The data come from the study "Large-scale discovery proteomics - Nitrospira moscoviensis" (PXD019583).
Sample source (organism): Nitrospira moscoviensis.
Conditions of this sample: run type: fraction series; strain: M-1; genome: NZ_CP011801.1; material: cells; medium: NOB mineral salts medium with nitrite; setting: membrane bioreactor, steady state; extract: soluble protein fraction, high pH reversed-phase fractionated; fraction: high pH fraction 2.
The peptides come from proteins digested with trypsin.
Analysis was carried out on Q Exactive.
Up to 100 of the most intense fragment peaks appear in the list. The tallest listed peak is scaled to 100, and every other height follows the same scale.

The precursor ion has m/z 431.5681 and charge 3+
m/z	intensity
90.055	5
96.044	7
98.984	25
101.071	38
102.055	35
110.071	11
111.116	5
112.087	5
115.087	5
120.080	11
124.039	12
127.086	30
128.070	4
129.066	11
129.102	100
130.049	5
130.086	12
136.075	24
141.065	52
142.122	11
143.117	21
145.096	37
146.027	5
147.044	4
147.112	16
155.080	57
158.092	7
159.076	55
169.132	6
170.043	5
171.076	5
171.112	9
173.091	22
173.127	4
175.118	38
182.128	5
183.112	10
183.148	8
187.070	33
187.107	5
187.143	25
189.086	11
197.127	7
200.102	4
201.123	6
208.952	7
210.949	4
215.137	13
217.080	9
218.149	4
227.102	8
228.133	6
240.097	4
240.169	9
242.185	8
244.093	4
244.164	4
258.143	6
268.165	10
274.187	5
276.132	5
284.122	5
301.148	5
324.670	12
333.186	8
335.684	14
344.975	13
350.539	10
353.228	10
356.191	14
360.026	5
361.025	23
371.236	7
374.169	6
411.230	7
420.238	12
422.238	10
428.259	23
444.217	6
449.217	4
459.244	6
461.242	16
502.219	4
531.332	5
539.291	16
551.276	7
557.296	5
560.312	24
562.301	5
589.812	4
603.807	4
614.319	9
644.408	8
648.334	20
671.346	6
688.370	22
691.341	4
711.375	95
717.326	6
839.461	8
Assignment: GEGPLKPGEGPVR
ID confidence: 99%
PTMs: none; Formula: C56H93N17O18; Calculated mass: 1291.6884 Da; Intensity explained: 30%; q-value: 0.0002; Protein's organism: Nitrospira moscoviensis; Neutral mass: 1291.682 Da
Ions assigned:
imm(E) 102.055
imm(R-NH3) 112.087
y(1)-NH3+ 158.092
a(2)+ 159.076
y(1)+ 175.118
b(2)+ 187.070
b(3)+ 244.093
internal-GPL 268.165
y(2)+ 274.187
internal-EGP 284.122
y(10)+++ 350.539
y(3)-H2O+ 353.228
y(7)++ 356.191
y(3)+ 371.236
y(4)-NH3+ 411.230
y(8)++ 420.238
y(4)+ 428.259
y(5)-H2O+ 539.291
b(12)-NH3++ 551.276
y(5)+ 557.296
y(6)+ 614.319
y(7)+ 711.375
y(8)+ 839.461